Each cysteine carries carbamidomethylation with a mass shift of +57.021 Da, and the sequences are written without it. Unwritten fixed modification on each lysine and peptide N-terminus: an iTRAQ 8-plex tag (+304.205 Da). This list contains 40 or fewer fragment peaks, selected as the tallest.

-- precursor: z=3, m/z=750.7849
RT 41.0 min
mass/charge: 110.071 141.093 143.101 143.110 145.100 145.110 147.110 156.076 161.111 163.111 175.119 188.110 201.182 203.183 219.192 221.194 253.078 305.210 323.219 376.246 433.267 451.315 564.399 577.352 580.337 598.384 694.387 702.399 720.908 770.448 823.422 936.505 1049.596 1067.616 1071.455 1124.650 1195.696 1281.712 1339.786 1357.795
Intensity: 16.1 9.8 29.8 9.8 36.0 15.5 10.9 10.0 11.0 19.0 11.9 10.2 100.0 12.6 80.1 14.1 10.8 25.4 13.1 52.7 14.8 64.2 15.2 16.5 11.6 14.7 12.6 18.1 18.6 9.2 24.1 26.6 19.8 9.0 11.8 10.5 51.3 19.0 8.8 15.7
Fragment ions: 451.315 = y1, 598.384 = y2, 577.352 = b5²⁺, 720.908 = b8²⁺, 770.448 = b9²⁺, 305.210 = intact tag
Plausible peptides:
- KTISDASEVLFK [0.85]
Molecular formula: C81[13C]21H172N23[15N]3O29 | Calculated monoisotopic mass: 2249.3399 Da | Mass error: -3.1 ppm | Explained intensity: 17% | Backbone bonds with an ion: 5 of 11 | Source protein: VWFA domain-containing protein (C7M84_015310, A0A423SR26) | Position in protein: 47-58 | Organism: Penaeus vannamei | Precursor neutral mass: 2249.333 Da

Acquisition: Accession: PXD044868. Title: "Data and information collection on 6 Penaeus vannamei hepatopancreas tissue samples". The sample under study is from Penaeus vannamei. Sample conditions: material: hepatopancreas; treatment: white spot syndrome virus infection; time: 12 h post infection. The sample was digested using trypsin. The measurements were made on Q Exactive HF.